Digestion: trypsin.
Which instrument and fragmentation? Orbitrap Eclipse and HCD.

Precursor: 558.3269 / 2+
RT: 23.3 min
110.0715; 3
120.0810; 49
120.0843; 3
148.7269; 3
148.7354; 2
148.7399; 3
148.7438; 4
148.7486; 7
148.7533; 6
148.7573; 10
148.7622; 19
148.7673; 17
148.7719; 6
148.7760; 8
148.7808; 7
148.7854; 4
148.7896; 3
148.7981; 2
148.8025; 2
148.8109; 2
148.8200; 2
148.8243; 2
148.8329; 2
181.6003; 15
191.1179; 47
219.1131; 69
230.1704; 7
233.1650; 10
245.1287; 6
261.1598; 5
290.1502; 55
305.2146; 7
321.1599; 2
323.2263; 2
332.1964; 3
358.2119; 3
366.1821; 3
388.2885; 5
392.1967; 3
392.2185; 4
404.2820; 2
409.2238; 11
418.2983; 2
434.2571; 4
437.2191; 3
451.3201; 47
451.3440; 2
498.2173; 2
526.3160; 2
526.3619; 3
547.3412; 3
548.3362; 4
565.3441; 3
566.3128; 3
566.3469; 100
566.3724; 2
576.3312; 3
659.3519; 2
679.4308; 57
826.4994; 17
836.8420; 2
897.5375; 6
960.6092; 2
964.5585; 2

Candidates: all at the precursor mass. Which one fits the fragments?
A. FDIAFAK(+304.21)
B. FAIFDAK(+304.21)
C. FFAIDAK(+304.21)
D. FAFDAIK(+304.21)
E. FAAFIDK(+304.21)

FAAFIDK(+304.21), option E.

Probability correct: 0.95
Marked peaks: 120.0810: imm. F, 191.1179: a_2, 219.1131: b_2, 233.1650: FI-CO internal, 261.1598: FI internal, 290.1502: b_3, 305.2146: intact tag, 332.1964: AFI internal, 409.2238: a_4, 437.2191: b_4, 451.3201: y_1, 548.3362: y_2-H2O, 566.3469: y_2, 679.4308: y_3, 826.4994: y_4, 897.5375: y_5